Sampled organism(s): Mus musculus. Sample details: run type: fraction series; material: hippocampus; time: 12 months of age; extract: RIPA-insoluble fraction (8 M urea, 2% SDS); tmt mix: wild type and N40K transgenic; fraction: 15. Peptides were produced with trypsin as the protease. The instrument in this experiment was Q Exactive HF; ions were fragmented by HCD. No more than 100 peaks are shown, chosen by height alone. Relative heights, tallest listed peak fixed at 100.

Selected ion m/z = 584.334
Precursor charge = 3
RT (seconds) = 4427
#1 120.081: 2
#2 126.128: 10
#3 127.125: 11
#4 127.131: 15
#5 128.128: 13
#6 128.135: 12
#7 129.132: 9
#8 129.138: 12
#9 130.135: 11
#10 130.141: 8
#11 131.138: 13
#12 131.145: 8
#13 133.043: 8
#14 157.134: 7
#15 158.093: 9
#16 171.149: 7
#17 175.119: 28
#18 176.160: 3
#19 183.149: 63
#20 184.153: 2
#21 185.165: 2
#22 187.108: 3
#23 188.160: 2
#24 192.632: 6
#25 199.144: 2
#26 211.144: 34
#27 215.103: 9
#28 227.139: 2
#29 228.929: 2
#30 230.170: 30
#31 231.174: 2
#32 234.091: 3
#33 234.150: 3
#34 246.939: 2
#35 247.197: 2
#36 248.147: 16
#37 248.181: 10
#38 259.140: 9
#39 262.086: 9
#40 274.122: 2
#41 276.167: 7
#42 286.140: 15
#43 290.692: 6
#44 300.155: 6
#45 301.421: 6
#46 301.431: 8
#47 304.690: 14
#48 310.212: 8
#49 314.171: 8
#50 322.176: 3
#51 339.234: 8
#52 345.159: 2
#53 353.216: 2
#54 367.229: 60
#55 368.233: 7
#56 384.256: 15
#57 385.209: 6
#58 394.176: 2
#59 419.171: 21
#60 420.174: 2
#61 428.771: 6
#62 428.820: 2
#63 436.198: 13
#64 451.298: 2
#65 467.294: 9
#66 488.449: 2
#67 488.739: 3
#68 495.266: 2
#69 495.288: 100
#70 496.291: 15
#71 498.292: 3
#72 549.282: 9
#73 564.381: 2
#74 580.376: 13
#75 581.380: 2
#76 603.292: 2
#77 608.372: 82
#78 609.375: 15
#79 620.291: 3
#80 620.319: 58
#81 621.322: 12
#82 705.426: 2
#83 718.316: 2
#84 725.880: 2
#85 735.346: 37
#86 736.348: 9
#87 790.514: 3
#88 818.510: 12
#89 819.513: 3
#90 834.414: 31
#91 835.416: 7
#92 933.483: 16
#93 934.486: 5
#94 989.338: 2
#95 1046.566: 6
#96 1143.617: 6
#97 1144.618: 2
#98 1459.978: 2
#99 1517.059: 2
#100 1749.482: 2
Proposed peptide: (tmt)-HQLPLVVDAIC(cam)TR
Conf.: very high, 99%
Mods: a TMT 6/10/11-plex tag on the N-terminus and carbamidomethylation on C11; Elemental formula: C74[13C]4H132N21[15N]O21S; Theoretical neutral mass: 1749.9763 Da; Matched intensity: 89%; Bonds covered: 12 of 12; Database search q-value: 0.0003; From protein: Rabankyrin-5 (Ankfy1, Q810B6); Position in protein: 665-677; Protein's organism: Mus musculus; Order not shown by the fragments: none
Peak labels:
175.12: y1
276.17: y2
436.20: y3
549.28: y4
620.32: y5
735.35: y6
834.41: y7
933.48: y8
1046.57: y9
1143.62: y10
367.23: b1
495.29: b2
248.15: b2^2
608.37: b3
304.69: b3^2
705.43: b4
353.22: b4^2
818.51: b5
158.09: y1-NH3
259.14: y2-NH3
419.17: y3-NH3
603.29: y5-NH3
718.32: y6-NH3
339.23: a1
467.29: a2
580.38: a3
790.51: a5
171.15: int VV-CO
183.15: int LP-CO
187.11: int VD-CO
199.14: int VV
211.14: int LP
215.10: int VD
234.09: int C(cam)T-CO
262.09: int C(cam)T
274.12: int IC(cam)
286.14: int VDA
300.16: int DAI
310.21: int PLV
314.17: int VVD
345.16: int AIC(cam)
385.21: int VVDA
133.04: imm(C(cam))
230.17: whole tag
126.13: reporter ion
127.13: reporter ion
127.13: reporter ion
128.13: reporter ion
128.14: reporter ion
129.13: reporter ion
129.14: reporter ion
130.14: reporter ion
130.14: reporter ion
131.14: reporter ion
131.15: reporter ion
184.15: int LP-CO isotope
231.17: whole tag isotope
368.23: b1 isotope
420.17: y3-NH3 isotope
496.29: b2 isotope
581.38: a3 isotope
609.38: b3 isotope
621.32: y5 isotope
736.35: y6 isotope
819.51: b5 isotope
835.42: y7 isotope
934.49: y8 isotope
1144.62: y10 isotope